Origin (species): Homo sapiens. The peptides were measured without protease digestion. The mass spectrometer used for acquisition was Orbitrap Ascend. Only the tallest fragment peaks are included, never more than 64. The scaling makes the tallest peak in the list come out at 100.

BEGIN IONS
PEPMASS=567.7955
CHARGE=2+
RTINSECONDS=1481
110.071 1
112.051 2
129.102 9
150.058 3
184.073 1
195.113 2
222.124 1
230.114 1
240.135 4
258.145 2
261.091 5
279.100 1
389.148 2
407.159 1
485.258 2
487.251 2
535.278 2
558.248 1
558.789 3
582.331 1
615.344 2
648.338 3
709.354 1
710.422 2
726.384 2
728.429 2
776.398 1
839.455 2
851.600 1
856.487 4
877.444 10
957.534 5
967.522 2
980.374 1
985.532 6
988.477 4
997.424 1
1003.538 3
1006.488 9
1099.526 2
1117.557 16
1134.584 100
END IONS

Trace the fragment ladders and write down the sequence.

For the precursor at m/z 567.7955 in charge state 2+, the neutral mass is 1133.576 Da.

For the y series, read from the C-terminus and start from water plus a proton (19.018):
y1 150.058: +131.040 = M
y2 279.100: +129.042 = E
y3 407.159: +128.059 = Q
y5 648.338: +241.179 = perhaps K + L/I (order unknown)
y6 776.398: +128.060 = Q
y7 877.444: +101.046 = T
y8 1006.488: +129.044 = E
MH+ exceeds the last y ion by 128.10, corresponding to K

b ladder as read from the N-terminus, with a proton (1.007) as the base:
b2 258.145: +257.138 = perhaps E + K, or R + T (order unknown)
b4 487.251: +229.106 = perhaps Q + T (order unknown)
b5 615.344: +128.093 = K
b6 728.429: +113.085 = L/I
b7 856.487: +128.058 = Q
b8 985.532: +129.045 = E
Subtracting water and the last b ion from MH+: 131.04 = M

The matching peptide is KETQKLQEM; 1133.575 Da is its calculated mass. The ladders do not distinguish L from I.

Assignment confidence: confident
Annotation: 1134.584 parent | 877.444 y7 | 1006.488 y8 | 985.532 b8 | 957.534 a8 | 261.091 y2-H2O | 240.135 b2-H2O | 856.487 b7 | 988.477 y8-H2O | 558.789 parent-H2O 2+ | 648.338 y5 | 150.058 y1 | 389.148 y3-H2O | 967.522 b8-H2O | 258.145 b2 | 728.429 b6 | 487.251 b4 | 615.344 b5 | 839.455 b7-NH3 | 710.422 b6-H2O | 776.398 y6 | 407.159 y3 | 279.100 y2